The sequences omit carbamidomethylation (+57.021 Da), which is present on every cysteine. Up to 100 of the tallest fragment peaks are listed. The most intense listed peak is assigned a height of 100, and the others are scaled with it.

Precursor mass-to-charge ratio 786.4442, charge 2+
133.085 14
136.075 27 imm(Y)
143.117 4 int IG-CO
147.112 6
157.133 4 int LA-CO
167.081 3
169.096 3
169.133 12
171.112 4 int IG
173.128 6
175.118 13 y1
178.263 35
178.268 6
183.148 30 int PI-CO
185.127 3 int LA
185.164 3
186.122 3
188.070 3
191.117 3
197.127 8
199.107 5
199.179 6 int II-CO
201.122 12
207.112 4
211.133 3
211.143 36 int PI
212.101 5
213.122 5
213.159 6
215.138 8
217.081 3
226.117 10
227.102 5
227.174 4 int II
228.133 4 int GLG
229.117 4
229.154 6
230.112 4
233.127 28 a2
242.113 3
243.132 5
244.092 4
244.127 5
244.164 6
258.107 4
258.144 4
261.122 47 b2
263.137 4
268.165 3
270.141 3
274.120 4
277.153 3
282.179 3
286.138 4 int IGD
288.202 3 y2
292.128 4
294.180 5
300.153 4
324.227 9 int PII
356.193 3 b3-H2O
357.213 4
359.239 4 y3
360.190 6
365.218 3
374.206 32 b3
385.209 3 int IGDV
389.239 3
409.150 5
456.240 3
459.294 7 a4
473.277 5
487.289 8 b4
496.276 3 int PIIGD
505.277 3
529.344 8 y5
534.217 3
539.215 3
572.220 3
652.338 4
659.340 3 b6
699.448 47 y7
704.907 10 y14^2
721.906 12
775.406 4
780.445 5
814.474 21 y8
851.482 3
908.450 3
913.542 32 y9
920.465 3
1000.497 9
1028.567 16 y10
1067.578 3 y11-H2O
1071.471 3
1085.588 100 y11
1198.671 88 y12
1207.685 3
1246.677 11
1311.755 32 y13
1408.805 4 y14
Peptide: YPIIGDVDGLGLALR, very high, 99%
Chemical formula: C72H118N18O21
Theoretical neutral mass: 1570.8719 Da
Explained intensity: 65%
Order taken from the database: G9-L10, G11-L12

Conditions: Cleaved with trypsin. Spectra were recorded on Orbitrap Fusion Lumos using HCD fragmentation.